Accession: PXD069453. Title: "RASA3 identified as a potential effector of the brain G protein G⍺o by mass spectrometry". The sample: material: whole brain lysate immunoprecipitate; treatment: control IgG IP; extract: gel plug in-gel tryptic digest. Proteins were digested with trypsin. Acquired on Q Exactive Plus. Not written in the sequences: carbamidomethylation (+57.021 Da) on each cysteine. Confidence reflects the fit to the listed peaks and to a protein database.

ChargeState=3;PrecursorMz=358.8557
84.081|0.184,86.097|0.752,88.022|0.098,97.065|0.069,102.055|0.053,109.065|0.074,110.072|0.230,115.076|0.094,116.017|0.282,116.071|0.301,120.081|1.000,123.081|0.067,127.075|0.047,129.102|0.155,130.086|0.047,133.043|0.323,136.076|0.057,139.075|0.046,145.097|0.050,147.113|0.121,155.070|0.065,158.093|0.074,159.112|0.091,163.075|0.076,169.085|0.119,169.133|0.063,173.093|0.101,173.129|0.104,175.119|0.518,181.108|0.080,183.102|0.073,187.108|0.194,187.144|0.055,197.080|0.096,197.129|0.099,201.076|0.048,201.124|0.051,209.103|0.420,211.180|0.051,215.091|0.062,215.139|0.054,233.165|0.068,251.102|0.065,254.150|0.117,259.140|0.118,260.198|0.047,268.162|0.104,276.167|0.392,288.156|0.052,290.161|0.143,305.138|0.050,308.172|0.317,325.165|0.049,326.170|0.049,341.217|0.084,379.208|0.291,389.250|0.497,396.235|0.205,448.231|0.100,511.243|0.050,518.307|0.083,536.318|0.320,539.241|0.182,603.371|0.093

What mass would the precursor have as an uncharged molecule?
1073.545 Da = 3 × (m/z − 1.00728).

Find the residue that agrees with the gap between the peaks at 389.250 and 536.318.
For a gap of 147.068, the match is phenylalanine (F), with residue mass 147.068.

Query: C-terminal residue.
Residue: arginine (R).

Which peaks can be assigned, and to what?
immonium L/I (86.097), immonium H (110.072), immonium F (120.081), immonium C(cam) (133.043), y1-NH3 (158.093), y1 (175.119), a2 (181.108), internal LT-CO (187.144), internal LT-H2O (197.129), b2 (209.103), internal LT (215.139), y2-NH3 (259.140), y2 (276.167), b3-H2O (290.161), b3 (308.172), b4 (379.208), y3 (389.250), a5 (511.243), y4-H2O (518.307), y4 (536.318), b5 (539.241)

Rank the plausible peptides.
#1 HAVACFLTR (0.99)

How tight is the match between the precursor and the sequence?
Referenced to the computed m/z of 358.8553, the error is +1.1 ppm.

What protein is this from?
Cryptochrome-2 (Cry2, Q9R194), residues 377 to 385 (other genes whose proteins hold it: 1).

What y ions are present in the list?
y1, y2, y3 and y4.

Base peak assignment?
The identity of the m/z 120.081 peak is immonium F: the immonium ion of phenylalanine.